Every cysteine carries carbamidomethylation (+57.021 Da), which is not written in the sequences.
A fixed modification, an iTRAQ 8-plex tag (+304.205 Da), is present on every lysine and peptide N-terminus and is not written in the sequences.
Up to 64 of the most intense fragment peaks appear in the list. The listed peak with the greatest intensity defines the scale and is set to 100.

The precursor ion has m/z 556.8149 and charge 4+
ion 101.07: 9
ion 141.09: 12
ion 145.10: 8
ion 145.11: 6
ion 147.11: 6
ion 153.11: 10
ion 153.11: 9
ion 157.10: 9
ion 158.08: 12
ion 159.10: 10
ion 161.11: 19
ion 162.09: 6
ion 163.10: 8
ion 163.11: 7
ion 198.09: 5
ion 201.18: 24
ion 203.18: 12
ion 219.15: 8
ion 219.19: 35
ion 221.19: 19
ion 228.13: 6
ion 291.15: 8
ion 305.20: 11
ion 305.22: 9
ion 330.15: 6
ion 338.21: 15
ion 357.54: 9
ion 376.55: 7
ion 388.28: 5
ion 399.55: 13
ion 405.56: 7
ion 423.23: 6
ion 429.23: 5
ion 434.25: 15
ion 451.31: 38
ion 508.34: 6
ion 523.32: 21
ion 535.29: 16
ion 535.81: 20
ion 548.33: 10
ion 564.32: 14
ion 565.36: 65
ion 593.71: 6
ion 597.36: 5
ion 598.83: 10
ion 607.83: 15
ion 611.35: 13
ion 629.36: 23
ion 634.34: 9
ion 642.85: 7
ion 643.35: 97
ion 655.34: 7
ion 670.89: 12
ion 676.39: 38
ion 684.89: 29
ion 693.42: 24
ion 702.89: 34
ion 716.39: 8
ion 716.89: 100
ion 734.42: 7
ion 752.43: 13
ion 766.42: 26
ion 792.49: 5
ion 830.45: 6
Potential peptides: {"EM(+15.99)GKGSAFVQNK": 0.99}
Modified residues: oxidation on M2 | Precursor error: -6.5 ppm | Cleavages seen: 9 of 11 | Precursor neutral mass: 2223.230 Da | Residues whose order the peaks leave open: M2-K4
Assignments: 716.89 b8++, 643.35 b7++, 565.36 y2+, 676.39 y3-NH3+, 451.31 y1+, 766.42 b9++, 693.42 y3+, 535.81 b4++, 434.25 b1+, 607.83 b6++, 564.32 b5++, 598.83 b6-H2O++, 548.33 y2-NH3+, 634.34 b7-H2O++, 101.07 Imm-Q, 305.22 tag ion, 228.13 int VQ, 830.45 b10++, 792.49 y4+

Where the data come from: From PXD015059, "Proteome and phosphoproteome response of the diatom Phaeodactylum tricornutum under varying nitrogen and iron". Sample organism: Phaeodactylum tricornutum. Source instrument: LTQ Orbitrap Velos.